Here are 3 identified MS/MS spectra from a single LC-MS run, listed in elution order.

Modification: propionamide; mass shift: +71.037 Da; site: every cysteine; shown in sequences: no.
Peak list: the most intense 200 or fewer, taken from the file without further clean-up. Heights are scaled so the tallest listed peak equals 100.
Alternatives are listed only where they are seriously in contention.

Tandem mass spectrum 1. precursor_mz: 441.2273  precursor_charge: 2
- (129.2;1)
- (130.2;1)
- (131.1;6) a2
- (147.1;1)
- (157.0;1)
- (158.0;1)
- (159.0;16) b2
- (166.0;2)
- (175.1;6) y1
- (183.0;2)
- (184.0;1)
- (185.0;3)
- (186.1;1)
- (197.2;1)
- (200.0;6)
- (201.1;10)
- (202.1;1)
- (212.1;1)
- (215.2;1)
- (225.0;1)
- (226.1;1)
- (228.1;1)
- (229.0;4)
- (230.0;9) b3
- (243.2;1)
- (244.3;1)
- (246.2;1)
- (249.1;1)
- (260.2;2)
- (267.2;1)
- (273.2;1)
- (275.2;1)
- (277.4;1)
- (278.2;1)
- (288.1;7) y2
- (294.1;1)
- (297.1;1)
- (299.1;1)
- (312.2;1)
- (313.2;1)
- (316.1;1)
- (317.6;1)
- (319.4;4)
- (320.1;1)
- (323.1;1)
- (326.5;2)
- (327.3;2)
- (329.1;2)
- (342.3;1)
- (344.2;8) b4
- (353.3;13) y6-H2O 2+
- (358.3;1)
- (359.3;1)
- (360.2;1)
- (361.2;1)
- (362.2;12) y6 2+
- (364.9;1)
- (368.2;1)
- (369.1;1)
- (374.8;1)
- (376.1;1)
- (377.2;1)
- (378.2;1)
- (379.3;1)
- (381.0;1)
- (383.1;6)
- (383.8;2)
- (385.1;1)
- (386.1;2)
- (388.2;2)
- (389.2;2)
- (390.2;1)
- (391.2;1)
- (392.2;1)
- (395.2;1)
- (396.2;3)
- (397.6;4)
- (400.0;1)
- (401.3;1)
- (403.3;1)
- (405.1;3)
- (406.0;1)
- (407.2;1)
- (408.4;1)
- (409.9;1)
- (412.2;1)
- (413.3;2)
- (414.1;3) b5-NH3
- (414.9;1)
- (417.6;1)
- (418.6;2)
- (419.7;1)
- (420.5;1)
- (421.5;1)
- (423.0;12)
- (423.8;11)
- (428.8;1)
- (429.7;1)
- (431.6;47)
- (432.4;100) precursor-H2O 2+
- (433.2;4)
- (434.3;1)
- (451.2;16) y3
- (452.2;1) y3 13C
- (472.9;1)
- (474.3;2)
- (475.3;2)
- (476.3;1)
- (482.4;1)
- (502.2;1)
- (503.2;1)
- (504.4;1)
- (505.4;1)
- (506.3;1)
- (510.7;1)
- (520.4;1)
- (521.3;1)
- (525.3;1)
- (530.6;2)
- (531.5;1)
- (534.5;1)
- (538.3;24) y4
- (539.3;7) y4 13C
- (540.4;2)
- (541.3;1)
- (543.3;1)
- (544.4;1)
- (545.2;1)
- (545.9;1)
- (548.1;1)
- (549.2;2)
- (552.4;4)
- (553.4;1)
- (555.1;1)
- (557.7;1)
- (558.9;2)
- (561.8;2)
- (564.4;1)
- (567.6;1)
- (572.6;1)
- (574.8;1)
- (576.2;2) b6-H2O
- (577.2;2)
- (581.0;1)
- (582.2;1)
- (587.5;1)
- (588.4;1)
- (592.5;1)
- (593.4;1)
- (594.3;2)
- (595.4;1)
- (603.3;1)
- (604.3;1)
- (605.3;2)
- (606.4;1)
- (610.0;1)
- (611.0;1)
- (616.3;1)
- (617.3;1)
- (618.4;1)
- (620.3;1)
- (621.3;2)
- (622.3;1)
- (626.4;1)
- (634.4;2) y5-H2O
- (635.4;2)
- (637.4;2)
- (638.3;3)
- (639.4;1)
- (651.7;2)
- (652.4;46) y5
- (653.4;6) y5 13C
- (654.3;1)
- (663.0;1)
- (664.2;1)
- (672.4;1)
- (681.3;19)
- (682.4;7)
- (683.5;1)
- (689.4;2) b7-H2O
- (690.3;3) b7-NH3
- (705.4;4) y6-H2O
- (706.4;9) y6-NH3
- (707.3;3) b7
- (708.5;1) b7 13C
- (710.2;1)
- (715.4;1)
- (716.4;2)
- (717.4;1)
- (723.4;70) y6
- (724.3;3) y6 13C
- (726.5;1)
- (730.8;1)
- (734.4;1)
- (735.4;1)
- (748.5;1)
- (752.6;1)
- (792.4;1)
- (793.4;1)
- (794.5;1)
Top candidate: SAANSYLR [very high]
Intensity explained: 56%
Bonds covered: 6 of 7

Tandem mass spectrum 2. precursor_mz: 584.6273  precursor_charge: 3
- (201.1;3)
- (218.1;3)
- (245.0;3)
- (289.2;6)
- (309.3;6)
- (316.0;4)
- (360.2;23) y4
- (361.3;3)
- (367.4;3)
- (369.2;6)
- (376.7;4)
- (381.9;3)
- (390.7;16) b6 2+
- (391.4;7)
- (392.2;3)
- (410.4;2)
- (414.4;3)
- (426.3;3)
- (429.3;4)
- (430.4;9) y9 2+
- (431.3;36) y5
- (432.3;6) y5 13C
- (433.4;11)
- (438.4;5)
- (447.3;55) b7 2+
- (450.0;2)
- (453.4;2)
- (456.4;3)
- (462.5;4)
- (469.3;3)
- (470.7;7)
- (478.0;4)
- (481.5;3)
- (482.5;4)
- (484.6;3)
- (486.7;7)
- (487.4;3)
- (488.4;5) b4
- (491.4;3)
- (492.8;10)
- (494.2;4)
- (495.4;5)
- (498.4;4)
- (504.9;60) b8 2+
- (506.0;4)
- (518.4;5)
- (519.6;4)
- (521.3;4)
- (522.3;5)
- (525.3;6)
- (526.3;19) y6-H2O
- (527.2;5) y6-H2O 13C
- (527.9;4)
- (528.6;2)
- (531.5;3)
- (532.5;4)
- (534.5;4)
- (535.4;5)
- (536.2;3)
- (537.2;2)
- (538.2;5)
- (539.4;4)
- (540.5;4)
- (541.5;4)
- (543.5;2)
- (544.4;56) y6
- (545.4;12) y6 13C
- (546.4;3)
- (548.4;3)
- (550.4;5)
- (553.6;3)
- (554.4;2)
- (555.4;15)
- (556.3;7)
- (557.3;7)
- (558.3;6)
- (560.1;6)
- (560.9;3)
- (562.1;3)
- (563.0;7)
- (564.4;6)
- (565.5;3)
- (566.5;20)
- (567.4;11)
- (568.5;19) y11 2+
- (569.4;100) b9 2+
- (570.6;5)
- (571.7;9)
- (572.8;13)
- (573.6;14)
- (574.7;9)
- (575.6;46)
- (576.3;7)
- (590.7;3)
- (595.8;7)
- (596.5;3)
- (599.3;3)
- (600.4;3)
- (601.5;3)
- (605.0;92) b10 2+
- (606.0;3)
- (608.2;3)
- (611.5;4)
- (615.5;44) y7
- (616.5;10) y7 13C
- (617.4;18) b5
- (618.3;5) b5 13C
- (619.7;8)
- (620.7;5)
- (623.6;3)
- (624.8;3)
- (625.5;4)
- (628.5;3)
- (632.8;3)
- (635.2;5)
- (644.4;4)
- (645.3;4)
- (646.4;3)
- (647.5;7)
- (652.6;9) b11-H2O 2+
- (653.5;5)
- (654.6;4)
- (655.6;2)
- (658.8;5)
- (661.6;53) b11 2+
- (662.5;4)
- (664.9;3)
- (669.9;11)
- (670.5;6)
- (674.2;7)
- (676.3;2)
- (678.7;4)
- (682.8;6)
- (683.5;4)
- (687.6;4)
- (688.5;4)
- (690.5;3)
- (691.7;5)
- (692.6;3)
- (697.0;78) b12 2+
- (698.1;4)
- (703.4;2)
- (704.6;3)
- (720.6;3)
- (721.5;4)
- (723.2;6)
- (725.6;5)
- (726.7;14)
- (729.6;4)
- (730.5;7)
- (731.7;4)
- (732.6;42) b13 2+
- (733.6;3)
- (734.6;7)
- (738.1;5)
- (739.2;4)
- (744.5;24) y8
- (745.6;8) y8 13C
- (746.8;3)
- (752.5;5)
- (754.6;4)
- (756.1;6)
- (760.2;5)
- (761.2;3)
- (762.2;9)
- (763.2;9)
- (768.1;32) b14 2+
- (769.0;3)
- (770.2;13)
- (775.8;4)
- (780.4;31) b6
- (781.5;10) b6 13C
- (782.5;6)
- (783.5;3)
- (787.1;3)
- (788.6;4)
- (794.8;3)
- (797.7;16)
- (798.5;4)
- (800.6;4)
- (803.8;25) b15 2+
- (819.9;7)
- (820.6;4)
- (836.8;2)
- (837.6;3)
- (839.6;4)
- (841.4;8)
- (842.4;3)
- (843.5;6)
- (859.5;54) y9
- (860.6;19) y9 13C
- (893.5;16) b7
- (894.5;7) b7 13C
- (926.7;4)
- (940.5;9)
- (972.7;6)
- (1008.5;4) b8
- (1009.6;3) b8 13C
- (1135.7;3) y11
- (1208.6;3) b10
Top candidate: HHNVEYLDEAIAAAAK [very high]
Intensity explained: 55%
Bonds covered: 12 of 15

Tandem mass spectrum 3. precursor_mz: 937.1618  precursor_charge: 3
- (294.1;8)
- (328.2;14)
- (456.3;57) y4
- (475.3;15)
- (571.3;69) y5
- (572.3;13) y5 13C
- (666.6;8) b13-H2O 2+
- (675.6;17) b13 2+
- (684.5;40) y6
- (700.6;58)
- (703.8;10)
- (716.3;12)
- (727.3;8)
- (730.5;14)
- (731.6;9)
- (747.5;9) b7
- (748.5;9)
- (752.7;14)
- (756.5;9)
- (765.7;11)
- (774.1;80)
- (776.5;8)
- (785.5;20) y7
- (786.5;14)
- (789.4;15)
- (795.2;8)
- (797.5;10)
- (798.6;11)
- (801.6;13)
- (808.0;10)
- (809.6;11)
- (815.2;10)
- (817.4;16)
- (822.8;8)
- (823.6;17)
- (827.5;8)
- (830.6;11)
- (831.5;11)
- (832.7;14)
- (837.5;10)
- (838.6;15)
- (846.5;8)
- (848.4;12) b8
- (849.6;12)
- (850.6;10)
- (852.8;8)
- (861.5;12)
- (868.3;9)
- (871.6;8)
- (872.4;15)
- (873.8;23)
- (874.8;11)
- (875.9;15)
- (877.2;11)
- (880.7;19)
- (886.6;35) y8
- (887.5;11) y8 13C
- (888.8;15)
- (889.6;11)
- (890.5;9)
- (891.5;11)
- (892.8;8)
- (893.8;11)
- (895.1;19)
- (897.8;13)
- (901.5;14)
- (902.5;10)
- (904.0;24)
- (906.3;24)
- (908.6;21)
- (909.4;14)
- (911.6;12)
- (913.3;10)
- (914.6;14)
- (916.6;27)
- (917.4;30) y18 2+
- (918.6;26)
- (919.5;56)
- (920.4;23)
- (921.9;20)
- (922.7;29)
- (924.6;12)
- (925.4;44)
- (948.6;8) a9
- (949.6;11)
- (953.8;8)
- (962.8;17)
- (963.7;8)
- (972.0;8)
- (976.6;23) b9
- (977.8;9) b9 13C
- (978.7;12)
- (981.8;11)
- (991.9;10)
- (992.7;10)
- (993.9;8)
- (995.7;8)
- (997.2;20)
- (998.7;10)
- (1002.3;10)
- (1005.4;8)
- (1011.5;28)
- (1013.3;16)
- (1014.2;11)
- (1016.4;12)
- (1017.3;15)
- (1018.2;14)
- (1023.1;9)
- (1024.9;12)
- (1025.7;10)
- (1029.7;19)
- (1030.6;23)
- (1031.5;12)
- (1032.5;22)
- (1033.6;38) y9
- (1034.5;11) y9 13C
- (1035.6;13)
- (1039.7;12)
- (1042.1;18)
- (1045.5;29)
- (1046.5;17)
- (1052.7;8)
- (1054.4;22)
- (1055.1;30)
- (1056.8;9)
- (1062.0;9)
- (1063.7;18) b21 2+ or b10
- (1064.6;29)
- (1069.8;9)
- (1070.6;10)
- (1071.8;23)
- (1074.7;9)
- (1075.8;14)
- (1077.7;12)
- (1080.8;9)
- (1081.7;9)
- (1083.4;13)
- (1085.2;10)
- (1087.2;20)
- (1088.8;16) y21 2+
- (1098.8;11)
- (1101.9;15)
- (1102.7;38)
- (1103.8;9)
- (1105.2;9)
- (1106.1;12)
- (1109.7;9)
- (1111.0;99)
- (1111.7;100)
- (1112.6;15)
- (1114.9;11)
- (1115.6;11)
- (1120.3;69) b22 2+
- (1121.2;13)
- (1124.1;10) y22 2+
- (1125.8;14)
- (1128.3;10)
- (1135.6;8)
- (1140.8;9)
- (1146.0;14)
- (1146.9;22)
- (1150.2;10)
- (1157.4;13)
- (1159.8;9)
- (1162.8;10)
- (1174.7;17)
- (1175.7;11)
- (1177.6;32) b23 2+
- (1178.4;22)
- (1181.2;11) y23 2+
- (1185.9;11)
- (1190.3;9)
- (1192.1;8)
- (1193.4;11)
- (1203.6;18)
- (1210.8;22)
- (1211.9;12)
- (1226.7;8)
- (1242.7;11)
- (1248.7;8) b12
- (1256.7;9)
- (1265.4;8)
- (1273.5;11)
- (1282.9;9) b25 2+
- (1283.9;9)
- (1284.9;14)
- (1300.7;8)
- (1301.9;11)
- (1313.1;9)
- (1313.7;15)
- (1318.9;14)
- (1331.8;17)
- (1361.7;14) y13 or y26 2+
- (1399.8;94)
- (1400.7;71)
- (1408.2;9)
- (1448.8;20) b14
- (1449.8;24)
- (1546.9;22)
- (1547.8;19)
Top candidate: STLFNALTQSGQTVSAGLFTTLDPLAR [very high]
Intensity explained: 18%
Bonds covered: 16 of 26

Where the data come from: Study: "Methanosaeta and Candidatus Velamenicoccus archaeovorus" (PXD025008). Experimental condition: run type: fraction series; organism: Methanosaeta and Candidatus Velamenicoccus archaeovorus (enrichment culture); material: cells; medium: methanogenic medium with limonene as carbon source; extract: 10 000 S pellet (10kS cells); fraction: gel slice 02. enzyme=trypsin. Mass spectrometer LTQ Orbitrap Velos, fragmentation CID. The fragment scans are low resolution (about ±0.5 m/z).